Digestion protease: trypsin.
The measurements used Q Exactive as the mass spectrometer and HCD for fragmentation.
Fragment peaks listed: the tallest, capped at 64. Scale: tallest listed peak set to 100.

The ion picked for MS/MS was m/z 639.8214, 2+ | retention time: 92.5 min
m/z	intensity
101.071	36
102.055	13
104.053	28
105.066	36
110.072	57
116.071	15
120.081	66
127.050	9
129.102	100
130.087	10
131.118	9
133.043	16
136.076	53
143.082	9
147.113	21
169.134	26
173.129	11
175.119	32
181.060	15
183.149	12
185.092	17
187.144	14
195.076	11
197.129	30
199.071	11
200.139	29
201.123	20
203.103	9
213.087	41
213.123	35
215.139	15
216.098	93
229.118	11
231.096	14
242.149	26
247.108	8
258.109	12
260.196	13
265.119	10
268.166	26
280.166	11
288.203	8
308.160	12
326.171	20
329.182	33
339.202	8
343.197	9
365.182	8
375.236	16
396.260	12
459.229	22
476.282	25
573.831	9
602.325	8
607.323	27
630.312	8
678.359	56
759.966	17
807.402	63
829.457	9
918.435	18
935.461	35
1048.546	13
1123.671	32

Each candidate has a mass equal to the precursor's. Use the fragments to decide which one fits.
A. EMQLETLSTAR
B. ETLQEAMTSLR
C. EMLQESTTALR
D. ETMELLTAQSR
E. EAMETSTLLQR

(B)
Number of matched b and y ions: 1 for A, 10 for B, 2 for C, 3 for D and 1 for E.

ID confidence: 99%
Fragment matches: 101.071 (Imm-Q) | 102.055 (a1) | 104.053 (Imm-M) | 175.119 (y1) | 203.103 (a2) | 213.087 (b2-H2O) | 231.096 (b2) | 288.203 (y2) | 326.171 (b3-H2O) | 343.197 (internal TLQ) | 375.236 (y3) | 459.229 (y8-H2O^2+) | 476.282 (y4) | 607.323 (y5) | 678.359 (y6) | 807.402 (y7) | 918.435 (y8-NH3) | 935.461 (y8) | 1048.546 (y9)